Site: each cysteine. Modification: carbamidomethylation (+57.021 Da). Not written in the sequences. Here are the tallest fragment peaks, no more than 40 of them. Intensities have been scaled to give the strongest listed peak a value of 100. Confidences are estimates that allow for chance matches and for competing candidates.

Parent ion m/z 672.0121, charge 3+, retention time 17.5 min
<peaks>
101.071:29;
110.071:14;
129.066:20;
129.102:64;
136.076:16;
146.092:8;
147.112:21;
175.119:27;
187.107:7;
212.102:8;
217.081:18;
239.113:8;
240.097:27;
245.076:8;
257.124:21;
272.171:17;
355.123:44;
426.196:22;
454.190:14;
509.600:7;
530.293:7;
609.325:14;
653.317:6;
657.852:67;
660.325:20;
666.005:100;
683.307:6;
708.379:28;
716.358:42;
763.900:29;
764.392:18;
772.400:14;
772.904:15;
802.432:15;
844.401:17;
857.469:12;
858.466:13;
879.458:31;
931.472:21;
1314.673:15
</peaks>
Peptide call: QQDVQTPSAKEEEKIQR
Estimated confidence: 99%
Could also be: none
Elemental formula: C83H140N26O32
Theoretical neutral mass: 2013.0127 Da
Bond coverage: 9 of 16
From protein: Disintegrin and metalloproteinase domain-containing protein 29 (ADAM29, Q9UKF5)
Location: 707-723
Taxon: Homo sapiens
Precursor neutral mass: 2013.014 Da
Assigned peaks: 101.071 is a(1) | 175.119 is y(1) | 239.113 is b(2)-18 | 240.097 is b(2)-17 | 257.124 is b(2) | 355.123 is b(3)-17 | 454.190 is b(4)-17 | 530.293 is y(8)(2+) | 609.325 is y(10)(2+) | 657.852 is y(11)(2+) | 666.005 is precursor-18(3+) | 683.307 is b(6)-17 | 708.379 is y(12)(2+) | 763.900 is y(13)-17(2+) | 772.400 is y(13)(2+) | 772.904 is y(13)(2+) M+1 | 802.432 is y(6) | 879.458 is y(15)(2+) | 931.472 is y(7)

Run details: The sample was taken from Homo sapiens. Protease for the digest: trypsin. Method used for fragmentation: HCD.